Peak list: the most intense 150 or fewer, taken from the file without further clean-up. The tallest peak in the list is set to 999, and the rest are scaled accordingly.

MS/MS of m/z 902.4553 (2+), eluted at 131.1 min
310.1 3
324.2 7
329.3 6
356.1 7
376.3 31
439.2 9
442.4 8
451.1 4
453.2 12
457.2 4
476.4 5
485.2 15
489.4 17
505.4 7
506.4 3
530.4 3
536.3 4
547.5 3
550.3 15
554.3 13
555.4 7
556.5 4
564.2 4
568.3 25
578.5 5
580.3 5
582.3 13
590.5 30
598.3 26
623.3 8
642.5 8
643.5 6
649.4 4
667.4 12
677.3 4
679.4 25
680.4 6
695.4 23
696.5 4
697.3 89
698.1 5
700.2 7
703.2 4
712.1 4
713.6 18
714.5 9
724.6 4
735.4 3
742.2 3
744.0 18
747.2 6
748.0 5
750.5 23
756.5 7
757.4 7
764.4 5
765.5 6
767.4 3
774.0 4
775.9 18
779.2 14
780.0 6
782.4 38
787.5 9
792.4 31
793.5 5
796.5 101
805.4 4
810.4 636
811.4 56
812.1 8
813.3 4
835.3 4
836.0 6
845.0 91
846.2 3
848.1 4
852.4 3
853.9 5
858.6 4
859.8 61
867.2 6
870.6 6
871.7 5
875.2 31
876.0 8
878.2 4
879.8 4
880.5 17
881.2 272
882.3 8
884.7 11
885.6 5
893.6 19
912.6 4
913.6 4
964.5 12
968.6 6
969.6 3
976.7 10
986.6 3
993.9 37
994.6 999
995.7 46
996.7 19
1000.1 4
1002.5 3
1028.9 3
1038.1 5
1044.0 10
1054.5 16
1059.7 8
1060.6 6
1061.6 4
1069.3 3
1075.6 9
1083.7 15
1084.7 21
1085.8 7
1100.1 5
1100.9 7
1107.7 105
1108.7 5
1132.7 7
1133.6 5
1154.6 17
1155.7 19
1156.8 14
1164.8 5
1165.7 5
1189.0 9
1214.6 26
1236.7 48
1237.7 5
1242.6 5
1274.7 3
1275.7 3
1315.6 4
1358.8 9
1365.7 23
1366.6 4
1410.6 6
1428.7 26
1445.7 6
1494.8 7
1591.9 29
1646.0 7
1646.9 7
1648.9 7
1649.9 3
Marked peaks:
376.3,y1 +K(tmt)
590.5,y3 +TL
750.5,y4 +C(cam)
994.6,y6 +PF
1107.7,y7 +I
1236.7,y8 +E
1365.7,y9 +E
1591.9,y11 +PE
796.5,y11^2+
845.0,y12^2+ +P
568.3,b5
697.3,b6 +E
810.4,b7 +I
1214.6,b10 +PFC(cam)
1428.7,b12 +TL
679.4,b6-H2O
792.4,b7-H2O
782.4,a7
680.4,b6-H2O 13C
698.1,b6 13C
793.5,b7-H2O 13C
811.4,b7 13C
995.7,y6 13C
1108.7,y7 13C
1237.7,y8 13C
1366.6,y9 13C
Leading candidate: DPPEEEIPFC(cam)TLK(tmt), firm
Monoisotopic mass: 1802.8963 Da
Precursor error: -0.2 ppm
Backbone bonds with an ion: 9 of 12
Taxon: Homo sapiens
Observed mass: 1802.896 Da
Order taken from the database: P3-E4, P8-F9, T11-L12

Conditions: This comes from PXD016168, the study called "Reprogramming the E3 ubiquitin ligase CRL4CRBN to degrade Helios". Organism(s): Homo sapiens. The sample: run type: fraction series; strain: Jurkat; material: cells; health: T-cell acute lymphoblastic leukemia cell line; time: 4 hours; tmt channels: vehicle (DMSO) x3, ALV1 1 µM, ALV2 1 µM; fraction: 22. Digest: trypsin. The spectra come from Orbitrap Fusion Lumos, and fragmentation was by CID. Expect fragment mass errors of up to 0.5 m/z.